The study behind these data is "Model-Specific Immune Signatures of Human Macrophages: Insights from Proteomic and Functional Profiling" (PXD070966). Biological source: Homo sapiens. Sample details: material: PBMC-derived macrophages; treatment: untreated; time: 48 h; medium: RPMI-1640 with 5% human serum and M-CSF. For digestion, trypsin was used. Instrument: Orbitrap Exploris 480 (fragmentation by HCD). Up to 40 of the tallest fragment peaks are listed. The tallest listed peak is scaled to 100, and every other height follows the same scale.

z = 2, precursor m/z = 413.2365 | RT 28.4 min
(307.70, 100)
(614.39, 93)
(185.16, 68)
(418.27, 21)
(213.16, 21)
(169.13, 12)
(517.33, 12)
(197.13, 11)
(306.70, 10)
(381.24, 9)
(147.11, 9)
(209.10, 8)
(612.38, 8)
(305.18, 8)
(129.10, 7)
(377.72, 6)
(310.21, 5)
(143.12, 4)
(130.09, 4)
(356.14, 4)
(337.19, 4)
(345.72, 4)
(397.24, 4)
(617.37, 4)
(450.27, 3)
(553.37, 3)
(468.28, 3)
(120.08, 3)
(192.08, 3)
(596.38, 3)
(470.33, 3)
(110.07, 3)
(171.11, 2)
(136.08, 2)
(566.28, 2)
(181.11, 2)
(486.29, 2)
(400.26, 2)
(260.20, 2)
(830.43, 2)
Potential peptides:
#1 AHM[Oxidation]PLLK, good
Elemental formula: C37H64N10O9S
Error: +0.7 ppm
From protein: Sterol 26-hydroxylase, mitochondrial (CYP27A1, Q02318)
Neutral mass: 824.458 Da
Order taken from the database: P4-L5
Marked peaks:
110.07 → imm H
129.10 → y1-H2O
130.09 → y1-NH3
147.11 → y1
181.11 → a2
209.10 → b2
260.20 → y2
345.72 → y6-CH4SO++
356.14 → b3
377.72 → y6++
381.24 → precursor-CH4SO++
470.33 → y4
553.37 → y5-CH4SO
566.28 → b5
617.37 → y5